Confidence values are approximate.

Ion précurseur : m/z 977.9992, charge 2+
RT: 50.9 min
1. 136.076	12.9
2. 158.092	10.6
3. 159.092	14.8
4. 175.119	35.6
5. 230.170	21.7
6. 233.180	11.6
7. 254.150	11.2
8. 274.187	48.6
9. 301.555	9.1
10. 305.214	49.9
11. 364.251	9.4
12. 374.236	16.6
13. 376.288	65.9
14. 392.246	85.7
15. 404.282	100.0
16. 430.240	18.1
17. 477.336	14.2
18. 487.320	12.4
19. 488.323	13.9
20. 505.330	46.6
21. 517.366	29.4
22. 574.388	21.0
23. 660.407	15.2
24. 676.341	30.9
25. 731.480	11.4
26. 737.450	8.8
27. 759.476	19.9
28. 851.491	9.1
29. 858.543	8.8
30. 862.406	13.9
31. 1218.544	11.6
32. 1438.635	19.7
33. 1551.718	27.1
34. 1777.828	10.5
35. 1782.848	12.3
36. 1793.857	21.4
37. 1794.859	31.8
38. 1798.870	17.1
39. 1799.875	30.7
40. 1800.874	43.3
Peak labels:
m/z 175.12: y1
m/z 274.19: y2
m/z 676.34: y5
m/z 862.41: y7
m/z 1218.54: y10
m/z 1438.64: y12
m/z 1551.72: y13
m/z 404.28: b1
m/z 517.37: b2
m/z 574.39: b3
m/z 737.45: b4
m/z 851.49: b5
m/z 158.09: y1-NH3
m/z 376.29: a1
m/z 136.08: Y immonium
m/z 159.09: W immonium
m/z 305.21: tag ion
Peptide candidates:
1. [+304.2071]-VLGYNQNGEWSEVR, probability 99%
Modified residues: a TMTpro tag on the N-terminus
Molecular formula: C80[13C]7H132N22[15N]2O27
Calculated mass: 1953.9869 Da
Intensity explained: 51%
Backbone bonds with an ion: 9 of 13
Protein match: Tyrosine-protein kinase (Abl2, F1M0N1)
Protein's organism: Rattus norvegicus
Measured neutral mass: 1953.984 Da
Order taken from the database: Q6-N7, G8-E9, W10-E12

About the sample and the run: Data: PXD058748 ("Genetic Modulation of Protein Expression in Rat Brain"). The sample comes from Rattus norvegicus. Experimental condition: material: whole brain. Proteins were digested with trypsin. Data were collected with HCD fragmentation on Orbitrap Fusion.